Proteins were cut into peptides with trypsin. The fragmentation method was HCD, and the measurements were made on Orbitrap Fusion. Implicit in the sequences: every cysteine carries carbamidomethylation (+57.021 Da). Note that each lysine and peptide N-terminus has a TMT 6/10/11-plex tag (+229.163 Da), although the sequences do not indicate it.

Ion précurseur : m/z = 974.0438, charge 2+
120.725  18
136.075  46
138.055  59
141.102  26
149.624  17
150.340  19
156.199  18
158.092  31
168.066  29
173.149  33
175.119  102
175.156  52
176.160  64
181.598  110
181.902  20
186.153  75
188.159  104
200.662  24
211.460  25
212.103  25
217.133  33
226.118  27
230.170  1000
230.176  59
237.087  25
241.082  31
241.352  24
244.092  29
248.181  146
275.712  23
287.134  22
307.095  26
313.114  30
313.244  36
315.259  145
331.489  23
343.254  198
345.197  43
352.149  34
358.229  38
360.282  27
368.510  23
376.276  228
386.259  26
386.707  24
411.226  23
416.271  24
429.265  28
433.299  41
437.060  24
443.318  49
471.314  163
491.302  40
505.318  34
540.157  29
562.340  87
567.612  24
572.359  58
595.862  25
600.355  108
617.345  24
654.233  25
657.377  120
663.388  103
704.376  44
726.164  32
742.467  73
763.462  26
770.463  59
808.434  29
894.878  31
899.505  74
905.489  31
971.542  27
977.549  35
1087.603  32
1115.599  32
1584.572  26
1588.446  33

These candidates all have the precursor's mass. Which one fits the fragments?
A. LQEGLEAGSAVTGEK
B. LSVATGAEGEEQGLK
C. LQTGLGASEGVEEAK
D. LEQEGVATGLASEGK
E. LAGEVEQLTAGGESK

Answer: A

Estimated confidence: confident
Annotated peaks:
376.276: y1
505.318: y2
562.340: y3
663.388: y4
977.549: y8
343.254: b1
471.314: b2
600.355: b3
657.377: b4
770.463: b5
899.505: b6
315.259: a1
443.318: a2
572.359: a3
742.467: a5
287.134: internal-AGSA
230.170: cleaved tag